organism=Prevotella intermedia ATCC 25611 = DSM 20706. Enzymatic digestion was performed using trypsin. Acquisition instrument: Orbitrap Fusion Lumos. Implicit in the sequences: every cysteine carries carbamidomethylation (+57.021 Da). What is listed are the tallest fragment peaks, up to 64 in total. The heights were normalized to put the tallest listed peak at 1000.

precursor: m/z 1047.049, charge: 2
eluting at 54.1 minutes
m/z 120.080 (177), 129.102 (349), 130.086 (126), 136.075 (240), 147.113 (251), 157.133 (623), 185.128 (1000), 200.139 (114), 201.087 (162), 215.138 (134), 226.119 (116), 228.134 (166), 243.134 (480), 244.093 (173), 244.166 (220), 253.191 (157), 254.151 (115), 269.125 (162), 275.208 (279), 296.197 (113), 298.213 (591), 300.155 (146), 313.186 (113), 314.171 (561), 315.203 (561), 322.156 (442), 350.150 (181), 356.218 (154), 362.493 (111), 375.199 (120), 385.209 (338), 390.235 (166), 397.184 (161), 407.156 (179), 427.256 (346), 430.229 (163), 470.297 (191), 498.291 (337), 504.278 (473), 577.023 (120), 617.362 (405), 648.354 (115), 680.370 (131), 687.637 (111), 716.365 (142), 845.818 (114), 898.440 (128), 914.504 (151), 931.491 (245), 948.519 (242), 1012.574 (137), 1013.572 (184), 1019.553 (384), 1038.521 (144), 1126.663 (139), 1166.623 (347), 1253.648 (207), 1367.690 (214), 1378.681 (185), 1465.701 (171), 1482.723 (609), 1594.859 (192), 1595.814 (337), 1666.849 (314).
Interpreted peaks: y1 at 147.113 | y2 at 275.208 | y3 at 390.235 | y4 at 504.278 | y5 at 617.362 | y7 at 948.519 | y8 at 1019.553 | y9 at 1166.623 | y10 at 1253.648 | y11 at 1367.690 | y12 at 1482.723 | y13 at 1595.814 | y14 at 1666.849 | y15^2 at 898.440 | b2 at 185.128 | b3 at 298.213 | b4 at 427.256 | b5 at 498.291 | y1-H2O at 129.102 | y1-NH3 at 130.086 | y7-NH3 at 931.491 | y12-NH3 at 1465.701 | a2 at 157.133 | a5 at 470.297 | LN-CO internal at 200.139 | EA internal at 201.087 | IE-CO internal at 215.138 | LN internal at 228.134 | IE internal at 243.134 | ALD internal at 300.155 | IEA internal at 314.171 | IIE internal at 356.218 | immonium F at 120.080
Rank 1: AIIEALDNSFAW(diox)LLNDKK
Estimated confidence: fairly confident
Mods: dioxidation on W12; Chemical formula: C95H149N23O30; Calculated mass: 2092.0841 Da; Share of listed intensity explained: 65%; Organism: Prevotella intermedia